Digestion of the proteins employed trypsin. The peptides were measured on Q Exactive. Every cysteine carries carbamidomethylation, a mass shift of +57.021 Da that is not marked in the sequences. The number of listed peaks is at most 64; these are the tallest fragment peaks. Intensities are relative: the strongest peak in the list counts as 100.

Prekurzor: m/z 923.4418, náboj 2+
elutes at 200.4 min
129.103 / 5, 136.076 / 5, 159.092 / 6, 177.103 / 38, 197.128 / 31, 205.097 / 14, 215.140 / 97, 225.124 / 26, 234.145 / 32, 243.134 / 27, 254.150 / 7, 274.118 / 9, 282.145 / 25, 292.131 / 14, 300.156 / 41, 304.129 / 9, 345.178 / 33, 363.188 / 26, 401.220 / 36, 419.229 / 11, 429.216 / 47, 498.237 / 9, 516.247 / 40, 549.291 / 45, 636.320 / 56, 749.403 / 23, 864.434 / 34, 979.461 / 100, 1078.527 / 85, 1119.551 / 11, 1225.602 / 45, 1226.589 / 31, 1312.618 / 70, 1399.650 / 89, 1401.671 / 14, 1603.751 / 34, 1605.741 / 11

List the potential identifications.
EIGFSSFVDDLSSVESK
Probability correct: 0.99
Not ruled out: none in contention

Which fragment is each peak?
234.145 = y2, 363.188 = y3, 549.291 = y5, 636.320 = y6, 749.403 = y7, 864.434 = y8, 979.461 = y9, 1078.527 = y10, 1225.602 = y11, 1312.618 = y12, 1399.650 = y13, 1603.751 = y15, 243.134 = b2, 300.156 = b3, 129.103 = y1-H2O, 345.178 = y3-H2O, 225.124 = b2-H2O, 282.145 = b3-H2O, 429.216 = b4-H2O, 516.247 = b5-H2O, 215.140 = a2, 177.103 = int. GF-CO, 205.097 = int. GF, 274.118 = int. GFS-H2O, 292.131 = int. GFS

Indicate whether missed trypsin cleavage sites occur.
No missed sites.